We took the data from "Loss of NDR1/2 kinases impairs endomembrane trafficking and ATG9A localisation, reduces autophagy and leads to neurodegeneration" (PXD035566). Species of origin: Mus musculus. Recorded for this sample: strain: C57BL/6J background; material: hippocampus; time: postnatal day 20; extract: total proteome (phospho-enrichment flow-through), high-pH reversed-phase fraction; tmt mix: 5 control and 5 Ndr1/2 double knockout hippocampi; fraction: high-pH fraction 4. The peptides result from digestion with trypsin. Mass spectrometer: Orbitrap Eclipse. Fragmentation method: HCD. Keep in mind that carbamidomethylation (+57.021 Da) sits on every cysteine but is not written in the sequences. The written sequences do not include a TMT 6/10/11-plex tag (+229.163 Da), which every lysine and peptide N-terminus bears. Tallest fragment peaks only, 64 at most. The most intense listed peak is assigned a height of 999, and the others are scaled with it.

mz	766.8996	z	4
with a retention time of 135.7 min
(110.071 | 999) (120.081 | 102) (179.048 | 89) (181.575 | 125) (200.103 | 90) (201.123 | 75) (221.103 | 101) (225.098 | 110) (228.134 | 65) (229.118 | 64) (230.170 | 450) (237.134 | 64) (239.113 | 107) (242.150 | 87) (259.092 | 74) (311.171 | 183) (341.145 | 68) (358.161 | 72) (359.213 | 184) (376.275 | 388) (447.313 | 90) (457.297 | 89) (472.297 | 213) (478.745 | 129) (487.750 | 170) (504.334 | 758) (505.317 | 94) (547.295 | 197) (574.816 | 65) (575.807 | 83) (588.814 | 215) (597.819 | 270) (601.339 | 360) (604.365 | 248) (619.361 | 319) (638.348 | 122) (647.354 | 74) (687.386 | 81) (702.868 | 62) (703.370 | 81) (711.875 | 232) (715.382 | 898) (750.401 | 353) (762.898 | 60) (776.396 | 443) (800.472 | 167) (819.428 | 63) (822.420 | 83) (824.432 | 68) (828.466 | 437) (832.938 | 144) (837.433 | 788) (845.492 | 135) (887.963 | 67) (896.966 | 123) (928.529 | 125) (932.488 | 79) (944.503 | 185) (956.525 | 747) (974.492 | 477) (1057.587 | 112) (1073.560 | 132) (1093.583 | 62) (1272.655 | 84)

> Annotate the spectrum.
y1 +K 376.275
y2 +A 447.313
y3 +G 504.334
y4 +D 619.361
y5 +M 750.401
y6 +S 837.433
y7 +H 974.492
y7 2+ 487.750
y8 +V 1073.560
y10 +AQ 1272.655
b1 +E 359.213
b2 +L 472.297
b3 +E 601.339
b4 +N 715.382
b5 +L 828.466
b6 +Q 956.525
b7 +H 1093.583
b7 2+ 547.295
b8 2+ +T 597.819
b9 2+ +V 647.354
b10 2+ +E 711.875
b11 2+ +E 776.396
b12 2+ +L 832.938
b13 2+ +Q 896.966
b14 2+ +A 932.488
y6-H2O 819.428
y7-H2O 2+ 478.745
b8-H2O 2+ 588.814
b9-H2O 2+ 638.348
b10-H2O 2+ 702.868
b12-NH3 2+ 824.432
b13-H2O 2+ 887.963
a4 687.386
a5 800.472
a6 928.529
internal QA 200.103
internal TV 201.123
internal HT-H2O 221.103
internal HS 225.098
internal NL 228.134
internal VE 229.118
internal VH 237.134
internal HT 239.113
internal LQ 242.150
internal EE 259.092
internal VEE 358.161
imm. H 110.071
tag ion 230.170
b10-H2O 2+ isotope 703.370

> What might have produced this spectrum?
- ELENLQHTVEELQAQVHSMDGAK (high, 99%)

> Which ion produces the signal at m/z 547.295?
m/z 547.295 represents b7 2+, namely the first 7 residues (ELENLQH), charge 2+.

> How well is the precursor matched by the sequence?
A theoretical m/z of 766.8998 puts the error at -0.3 ppm.

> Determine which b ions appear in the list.
b1, b2, b3, b4, b5, b6, b7, b8, b9, b10, b11, b12, b13 and b14.